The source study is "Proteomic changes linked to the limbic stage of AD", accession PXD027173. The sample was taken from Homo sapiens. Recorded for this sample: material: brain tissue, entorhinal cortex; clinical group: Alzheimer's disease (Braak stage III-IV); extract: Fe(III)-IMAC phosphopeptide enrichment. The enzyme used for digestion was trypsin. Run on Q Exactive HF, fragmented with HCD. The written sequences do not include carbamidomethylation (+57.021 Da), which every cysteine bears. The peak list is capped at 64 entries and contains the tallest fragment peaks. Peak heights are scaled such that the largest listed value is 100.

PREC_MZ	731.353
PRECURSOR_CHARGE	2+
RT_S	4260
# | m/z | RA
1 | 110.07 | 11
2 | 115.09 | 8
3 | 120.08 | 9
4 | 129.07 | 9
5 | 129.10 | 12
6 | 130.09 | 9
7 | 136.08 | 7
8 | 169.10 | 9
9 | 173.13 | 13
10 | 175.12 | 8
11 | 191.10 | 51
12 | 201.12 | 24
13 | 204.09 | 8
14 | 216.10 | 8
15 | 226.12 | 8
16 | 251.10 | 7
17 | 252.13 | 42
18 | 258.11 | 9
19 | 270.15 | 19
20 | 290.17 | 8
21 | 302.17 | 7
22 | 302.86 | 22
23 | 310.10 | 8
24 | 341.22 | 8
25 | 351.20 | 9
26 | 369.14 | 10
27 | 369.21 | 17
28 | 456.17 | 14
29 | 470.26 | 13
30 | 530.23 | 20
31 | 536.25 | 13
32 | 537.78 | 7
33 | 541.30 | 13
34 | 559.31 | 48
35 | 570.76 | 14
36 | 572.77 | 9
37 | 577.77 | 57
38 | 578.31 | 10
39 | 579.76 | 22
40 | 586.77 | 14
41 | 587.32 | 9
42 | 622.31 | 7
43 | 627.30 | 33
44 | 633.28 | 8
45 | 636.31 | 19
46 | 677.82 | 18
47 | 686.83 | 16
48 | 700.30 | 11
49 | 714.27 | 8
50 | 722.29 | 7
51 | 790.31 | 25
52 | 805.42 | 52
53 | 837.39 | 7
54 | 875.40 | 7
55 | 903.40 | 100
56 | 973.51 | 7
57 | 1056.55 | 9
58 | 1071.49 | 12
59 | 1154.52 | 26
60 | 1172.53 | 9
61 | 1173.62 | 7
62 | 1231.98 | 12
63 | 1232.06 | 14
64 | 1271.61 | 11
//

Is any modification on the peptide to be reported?
Yes, the peptide has phosphorylation on S3.

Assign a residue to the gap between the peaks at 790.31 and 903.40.
Delta = 113.09; match: leucine or isoleucine (L/I) (residue mass 113.08).

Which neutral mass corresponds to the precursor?
The expression (m/z − 1.00728) × 2 evaluates to 1460.691 Da.

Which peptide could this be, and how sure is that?
HKS(ph)EVEIPATVTA
Estimated confidence: secure

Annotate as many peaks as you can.
- 191.10: y(2)+
- 290.17: y(3)+
- 559.31: y(6)+
- 790.31: b(6)+
- 903.40: b(7)+
- 1071.49: b(9)+
- 536.25: b(9)++
- 1172.53: b(10)+
- 586.77: b(10)++
- 1271.61: b(11)+
- 636.31: b(11)++
- 686.83: b(12)++
- 541.30: y(6)-H2O+
- 805.42: b(7)-H3PO4+
- 973.51: b(9)-H3PO4+
- 1154.52: b(10)-H2O+
- 537.78: b(10)-H3PO4++
- 577.77: b(10)-H2O++
- 1173.62: b(11)-H3PO4+
- 587.32: b(11)-H3PO4++
- 627.30: b(11)-H2O++
- 677.82: b(12)-H2O++
- 875.40: a(7)+
- 169.10: int PA
- 173.13: int TV-CO
- 201.12: int TV
- 252.13: int PAT-H2O
- 270.15: int PAT
- 302.17: int TVT
- 369.21: int PATV
- 470.26: int PATVT
- 110.07: imm. H

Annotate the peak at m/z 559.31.
That's y(6)+ at m/z 559.31, in other words the last 6 residues (PATVTA), charge 1+.

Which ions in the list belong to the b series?
b6, b7, b9, b10, b11 and b12.

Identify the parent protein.
Beta-adducin (ADD2, P35612), residues 394 to 406.

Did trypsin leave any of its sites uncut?
Yes; the enzyme missed 1, after K2.